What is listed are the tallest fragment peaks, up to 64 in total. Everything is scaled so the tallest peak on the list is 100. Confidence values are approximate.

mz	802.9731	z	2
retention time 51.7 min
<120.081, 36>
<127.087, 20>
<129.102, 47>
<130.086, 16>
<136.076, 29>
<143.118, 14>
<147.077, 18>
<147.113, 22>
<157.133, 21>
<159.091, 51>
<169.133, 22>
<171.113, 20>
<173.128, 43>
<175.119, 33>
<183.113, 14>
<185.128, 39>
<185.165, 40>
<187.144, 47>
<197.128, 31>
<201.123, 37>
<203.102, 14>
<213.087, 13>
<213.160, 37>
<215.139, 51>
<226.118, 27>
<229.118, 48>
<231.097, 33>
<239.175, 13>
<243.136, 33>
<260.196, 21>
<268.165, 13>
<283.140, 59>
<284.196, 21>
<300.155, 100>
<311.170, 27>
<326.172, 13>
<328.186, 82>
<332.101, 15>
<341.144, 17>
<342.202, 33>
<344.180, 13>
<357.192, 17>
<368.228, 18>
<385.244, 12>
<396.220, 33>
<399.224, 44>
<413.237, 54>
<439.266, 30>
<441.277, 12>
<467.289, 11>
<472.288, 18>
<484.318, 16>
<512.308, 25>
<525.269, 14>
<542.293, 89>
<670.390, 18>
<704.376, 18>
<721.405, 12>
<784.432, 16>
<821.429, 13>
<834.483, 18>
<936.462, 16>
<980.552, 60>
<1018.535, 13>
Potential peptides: {"VLDLAIPVNKPGQLQ": "99%"}
Mods: none | Molecular formula: C73H125N19O21 | Intensity explained: 40% | Bond coverage: 9 of 14 | Observed mass: 1603.932 Da
Annotation:
- 147.077: y1
- 185.165: a2
- 213.160: b2
- 243.136: y2-NH3
- 283.140: int PGQ
- 300.155: int DLA
- 311.170: int PVN
- 328.186: b3
- 342.202: int LDL
- 413.237: int LDLA
- 439.266: int PVNK
- 441.277: b4
- 512.308: b5
- 525.269: y5-NH3
- 542.293: y5
- 670.390: y6
- 784.432: y7
- 980.552: y9

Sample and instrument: Peptides were produced with trypsin as the protease. Precursor fragmentation: HCD.